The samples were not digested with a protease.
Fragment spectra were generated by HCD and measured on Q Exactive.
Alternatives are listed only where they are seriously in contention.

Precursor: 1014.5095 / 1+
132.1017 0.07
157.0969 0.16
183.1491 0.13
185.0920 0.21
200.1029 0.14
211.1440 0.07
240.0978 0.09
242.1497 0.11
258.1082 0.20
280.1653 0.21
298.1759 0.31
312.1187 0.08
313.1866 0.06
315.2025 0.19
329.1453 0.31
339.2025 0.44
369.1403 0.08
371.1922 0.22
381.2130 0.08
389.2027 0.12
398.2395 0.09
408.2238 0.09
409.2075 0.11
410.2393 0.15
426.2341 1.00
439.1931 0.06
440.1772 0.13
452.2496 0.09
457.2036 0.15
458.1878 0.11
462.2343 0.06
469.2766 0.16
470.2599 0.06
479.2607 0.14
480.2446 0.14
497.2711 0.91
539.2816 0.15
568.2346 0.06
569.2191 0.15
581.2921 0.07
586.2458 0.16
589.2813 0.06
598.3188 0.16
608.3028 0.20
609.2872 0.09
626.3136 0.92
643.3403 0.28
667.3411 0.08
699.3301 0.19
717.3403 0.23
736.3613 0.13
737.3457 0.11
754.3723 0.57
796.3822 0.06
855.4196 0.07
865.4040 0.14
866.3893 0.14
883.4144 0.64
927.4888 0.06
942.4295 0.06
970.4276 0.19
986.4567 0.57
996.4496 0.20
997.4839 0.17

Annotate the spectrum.
132.1017 y1+ +L, 389.2027 y3+ +QE, 589.2813 y5+ +AE, 717.3403 y6+ +Q, 185.0920 b2+ +SP, 298.1759 b3+ +I, 426.2341 b4+ +Q, 497.2711 b5+ +A, 626.3136 b6+ +E, 754.3723 b7+ +Q, 883.4144 b8+ +E, 371.1922 y3-H2O+, 699.3301 y6-H2O+, 408.2238 b4-H2O+, 409.2075 b4-NH3+, 479.2607 b5-H2O+, 480.2446 b5-NH3+, 608.3028 b6-H2O+, 609.2872 b6-NH3+, 736.3613 b7-H2O+, 737.3457 b7-NH3+, 865.4040 b8-H2O+, 866.3893 b8-NH3+, 157.0969 a2+, 398.2395 a4+, 469.2766 a5+, 598.3188 a6+, 855.4196 a8+, 997.4839 parent-NH3+, 183.1491 int PI-CO, 200.1029 int QA, 211.1440 int PI, 240.0978 int EQ-H2O, 242.1497 int IQ, 258.1082 int EQ, 313.1866 int IQA, 329.1453 int QAE, 339.2025 int PIQ, 410.2393 int PIQA, 457.2036 int QAEQ, 458.1878 int AEQE, 539.2816 int PIQAE, 667.3411 int PIQAEQ

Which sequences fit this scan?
{"SPIQAEQEL": "99%"}